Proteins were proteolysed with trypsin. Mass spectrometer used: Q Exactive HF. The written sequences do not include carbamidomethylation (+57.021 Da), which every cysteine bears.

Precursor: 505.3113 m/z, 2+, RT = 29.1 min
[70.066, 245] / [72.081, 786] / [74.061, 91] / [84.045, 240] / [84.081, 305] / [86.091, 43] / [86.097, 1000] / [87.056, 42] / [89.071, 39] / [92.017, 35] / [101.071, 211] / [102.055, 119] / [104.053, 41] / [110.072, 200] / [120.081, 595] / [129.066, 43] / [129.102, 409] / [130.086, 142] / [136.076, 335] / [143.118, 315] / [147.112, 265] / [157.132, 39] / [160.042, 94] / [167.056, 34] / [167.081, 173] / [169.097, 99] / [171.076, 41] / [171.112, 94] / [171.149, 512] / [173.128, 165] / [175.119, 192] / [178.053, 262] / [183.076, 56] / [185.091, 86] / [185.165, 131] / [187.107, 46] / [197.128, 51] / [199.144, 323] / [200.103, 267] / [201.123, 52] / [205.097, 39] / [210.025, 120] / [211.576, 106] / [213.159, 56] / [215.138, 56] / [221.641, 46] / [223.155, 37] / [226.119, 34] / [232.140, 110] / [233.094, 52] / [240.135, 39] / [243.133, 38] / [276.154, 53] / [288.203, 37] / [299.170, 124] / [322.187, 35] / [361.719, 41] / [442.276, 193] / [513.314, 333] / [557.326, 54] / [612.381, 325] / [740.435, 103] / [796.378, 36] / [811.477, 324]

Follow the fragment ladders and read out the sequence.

Neutral precursor mass: 1008.608 Da, from m/z 505.3113 at charge 2+.

From a start of water plus a proton (19.018), the y ions read from the C-terminal end:
y1 175.119: +156.101 = R
y? 442.276: +267.157 = an unread stretch
y? 513.314: +71.038 = A
y? 612.381: +99.067 = V
y? 740.435: +128.054 = Q
y? 811.477: +71.042 = A
From the end of the y ladder to the whole peptide (MH+): 198.14 = tentatively V + V

Sequence with mass gaps: <gap 198.14>AQVA<gap 267.157>R.

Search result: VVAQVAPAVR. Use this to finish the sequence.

VV weighs 198.137, for the gap of 198.14.
PAV weighs 267.158, for the gap of 267.157.
Its calculated mass is 1008.608 Da, and the precursor gives 1008.608.

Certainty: 0.99
Annotated peaks: 70.066 is imm(P), 72.081 is imm(V), 84.045 is imm(Q-NH3), 101.071 is imm(Q), 171.149 is a2, 175.119 is y1, 199.144 is b2, 240.135 is int. APA, 299.170 is int. VAQ, 442.276 is y4, 513.314 is y5, 612.381 is y6, 740.435 is y7, 811.477 is y8